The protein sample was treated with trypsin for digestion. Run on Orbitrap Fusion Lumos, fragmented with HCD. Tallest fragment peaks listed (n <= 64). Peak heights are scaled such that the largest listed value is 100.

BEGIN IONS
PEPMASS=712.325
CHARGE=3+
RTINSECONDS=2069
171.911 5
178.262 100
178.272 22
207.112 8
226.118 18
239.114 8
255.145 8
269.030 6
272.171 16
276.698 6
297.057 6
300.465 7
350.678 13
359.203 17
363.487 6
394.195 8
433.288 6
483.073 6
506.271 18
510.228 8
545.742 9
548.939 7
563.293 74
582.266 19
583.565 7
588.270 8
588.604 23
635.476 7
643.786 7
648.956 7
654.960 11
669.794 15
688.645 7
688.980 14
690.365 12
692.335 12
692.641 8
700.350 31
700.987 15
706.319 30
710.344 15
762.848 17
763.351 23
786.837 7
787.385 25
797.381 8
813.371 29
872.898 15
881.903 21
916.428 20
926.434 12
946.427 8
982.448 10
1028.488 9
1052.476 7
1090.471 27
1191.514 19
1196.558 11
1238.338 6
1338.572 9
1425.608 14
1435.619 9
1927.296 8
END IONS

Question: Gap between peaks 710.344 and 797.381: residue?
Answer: The two peaks differ by 87.037; this matches serine (S), residue mass 87.032.

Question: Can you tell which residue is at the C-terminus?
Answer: Residue: arginine (R).

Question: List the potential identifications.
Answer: ATAEHTVSFTC[Propionamide]ESHGFSPR, probability 90%

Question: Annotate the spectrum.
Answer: 563.293 y(5) | 700.350 y(6) | 706.319 precursor-H2O+++ | 813.371 y(14)++ | 1090.471 y(9) | 787.385 y(7) | 763.351 y(13)++ 13C | 881.903 y(15)++ | 916.428 y(8) | 1191.514 y(10) | 226.118 b(3)-H2O | 506.271 y(4) | 762.848 y(13)++ | 359.203 y(3) | 272.171 y(2) | 710.344 b(7) | 669.794 y(11)++ | 872.898 y(15)-H2O++ | 1425.608 y(12) | 688.980 y(18)+++ 13C | 350.678 y(6)++ | 926.434 b(9)-H2O | 692.335 b(7)-H2O | 654.960 y(17)+++ | 545.742 y(9)++ | 1338.572 y(11) | 1435.619 b(13) | 239.114 int(HT) | 946.427 y(16)++ | 510.228 b(5) | 394.195 y(7)++ | 255.145 y(2)-NH3 | 797.381 b(8) | 786.837 b(14)++ | 688.645 y(18)+++